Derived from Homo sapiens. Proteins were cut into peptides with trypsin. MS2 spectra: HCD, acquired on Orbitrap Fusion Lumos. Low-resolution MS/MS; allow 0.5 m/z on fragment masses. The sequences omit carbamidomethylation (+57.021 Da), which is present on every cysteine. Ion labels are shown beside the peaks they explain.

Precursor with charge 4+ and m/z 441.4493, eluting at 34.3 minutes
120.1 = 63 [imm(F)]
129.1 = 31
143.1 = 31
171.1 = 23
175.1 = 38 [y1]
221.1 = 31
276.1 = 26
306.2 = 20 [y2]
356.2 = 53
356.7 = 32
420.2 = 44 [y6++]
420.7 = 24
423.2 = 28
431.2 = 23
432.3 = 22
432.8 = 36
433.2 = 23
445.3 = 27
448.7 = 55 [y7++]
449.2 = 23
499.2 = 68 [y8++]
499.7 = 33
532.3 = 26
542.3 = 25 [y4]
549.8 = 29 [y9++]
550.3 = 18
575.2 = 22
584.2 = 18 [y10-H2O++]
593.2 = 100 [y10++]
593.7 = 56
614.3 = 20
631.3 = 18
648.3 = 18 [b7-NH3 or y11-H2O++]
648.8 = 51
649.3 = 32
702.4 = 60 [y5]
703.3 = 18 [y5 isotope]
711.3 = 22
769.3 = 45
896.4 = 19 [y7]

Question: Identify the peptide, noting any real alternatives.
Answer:
1) GGSTFQSTTGHCVHMR [0.99]

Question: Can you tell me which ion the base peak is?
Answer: The signal at m/z 593.2 corresponds to y10++, namely the last 10 residues (STTGHCVHMR), charge 2+.